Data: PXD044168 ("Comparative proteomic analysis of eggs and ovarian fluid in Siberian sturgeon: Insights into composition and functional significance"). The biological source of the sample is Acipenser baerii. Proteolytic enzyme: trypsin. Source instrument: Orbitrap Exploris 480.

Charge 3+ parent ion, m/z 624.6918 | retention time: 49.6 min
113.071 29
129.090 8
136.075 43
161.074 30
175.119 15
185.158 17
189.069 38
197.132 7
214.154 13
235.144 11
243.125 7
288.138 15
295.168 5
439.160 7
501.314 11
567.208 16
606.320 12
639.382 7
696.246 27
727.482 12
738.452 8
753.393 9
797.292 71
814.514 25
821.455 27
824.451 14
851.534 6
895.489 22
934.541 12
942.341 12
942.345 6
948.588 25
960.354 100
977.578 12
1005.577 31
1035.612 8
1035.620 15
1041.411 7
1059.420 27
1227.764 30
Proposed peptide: KPEIVADAAYSILTRPK - probable
Modifications: none; Elemental formula: C85H142N22O25; Monoisotopic mass: 1871.0516 Da; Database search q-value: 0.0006; Measured neutral mass: 1871.054 Da; Residues whose order the peaks leave open: K1-A8, T14-K17
What each peak is: Y immonium (136.075), y4 (501.314), y6 (727.482), y7 (814.514), b8 (824.451), b9 (895.489), y8 (977.578)
Likely co-fragmented peptide: VLSPLVLHIEK (2+), giving y5 (639.382), y6 (738.452), y7 (851.534), y8 (948.588), y9 (1035.620)